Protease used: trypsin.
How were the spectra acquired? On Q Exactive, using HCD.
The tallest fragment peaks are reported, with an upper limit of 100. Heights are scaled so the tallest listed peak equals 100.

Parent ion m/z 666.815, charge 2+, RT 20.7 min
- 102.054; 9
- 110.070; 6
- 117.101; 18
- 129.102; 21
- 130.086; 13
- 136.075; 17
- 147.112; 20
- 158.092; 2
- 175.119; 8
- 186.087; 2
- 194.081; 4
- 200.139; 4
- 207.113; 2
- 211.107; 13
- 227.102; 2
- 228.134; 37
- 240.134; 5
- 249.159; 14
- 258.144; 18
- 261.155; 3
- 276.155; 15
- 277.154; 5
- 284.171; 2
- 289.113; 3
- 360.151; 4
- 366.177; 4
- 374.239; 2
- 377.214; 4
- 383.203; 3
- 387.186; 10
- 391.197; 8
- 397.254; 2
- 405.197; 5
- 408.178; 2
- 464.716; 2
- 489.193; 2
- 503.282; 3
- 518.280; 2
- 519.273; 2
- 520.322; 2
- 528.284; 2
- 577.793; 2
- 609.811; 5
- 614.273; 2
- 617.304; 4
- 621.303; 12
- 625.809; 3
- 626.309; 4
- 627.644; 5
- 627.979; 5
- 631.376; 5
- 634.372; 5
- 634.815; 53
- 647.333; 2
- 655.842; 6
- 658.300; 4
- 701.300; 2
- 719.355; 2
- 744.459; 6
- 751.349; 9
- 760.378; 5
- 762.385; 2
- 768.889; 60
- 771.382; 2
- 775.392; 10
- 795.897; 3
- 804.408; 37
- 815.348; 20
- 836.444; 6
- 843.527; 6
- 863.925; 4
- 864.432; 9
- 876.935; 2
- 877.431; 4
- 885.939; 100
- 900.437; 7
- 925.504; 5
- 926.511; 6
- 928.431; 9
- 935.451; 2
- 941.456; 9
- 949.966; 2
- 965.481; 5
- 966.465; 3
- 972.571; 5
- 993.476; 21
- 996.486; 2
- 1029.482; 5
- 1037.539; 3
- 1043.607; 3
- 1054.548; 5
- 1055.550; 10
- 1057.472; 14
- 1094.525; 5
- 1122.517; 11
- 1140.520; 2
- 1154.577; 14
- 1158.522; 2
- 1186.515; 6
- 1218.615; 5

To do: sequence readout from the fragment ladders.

The neutral mass of the precursor (m/z 666.815, 2+) is 1331.615 Da.

The y-ion series, read from the C-terminus, with a start of 19.018 (water plus a proton):
y1 147.112: +128.094 = K
y2 276.155: +129.043 = E
y3 405.197: +129.042 = E
y4 518.280: +113.083 = L/I
y6 719.355: +201.075 = a gap (could be N + S, in either order)
y8 1029.482: +310.127 = a gap (could be F + Y, in either order)
From the last y ion up to MH+: 303.14 = a gap (could be M(+15.99) + R, in either order)

Reading from the N-terminal end, the b series starts at a proton (1.007):
b 614.273: +613.266 = a stretch of undetermined residues
b 701.300: +87.027 = S
b 815.348: +114.048 = N
b 928.431: +113.083 = L/I
b 1057.472: +129.041 = E
b 1186.515: +129.043 = E
Remainder from the last b ion to MH+ minus water: 128.10 = K

Result: [303.14 Da][310.127 Da]SNLEEK, incomplete where a mass is shown. L = Leu or Ile.

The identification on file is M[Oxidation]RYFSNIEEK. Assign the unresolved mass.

Gap 303.14 -> M[Oxidation]R (303.137)
Gap 310.127 -> YF (310.132)
Its calculated mass is 1331.618 Da, and the precursor gives 1331.615.

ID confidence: confident, 99%
Marked peaks: 634.82: prec-CH4SO++, 993.48: b8-CH4SO, 129.10: y1-H2O, 815.35: b6, 147.11: y1, 258.14: y2-H2O, 136.08: imm Y, 276.16: y2, 1057.47: b8, 130.09: y1-NH3, 1122.52: b9-CH4SO, 387.19: y3-H2O, 928.43: b7, 751.35: b6-CH4SO, 102.05: imm E, 864.43: b7-CH4SO, 900.44: a7, 1186.52: b9, 1029.48: y8, 405.20: y3, 658.30: prec-NH3++, 701.30: b5, 614.27: b4, 719.36: y6, 408.18: b6++, 464.72: b7++, 1158.52: a9, 518.28: y4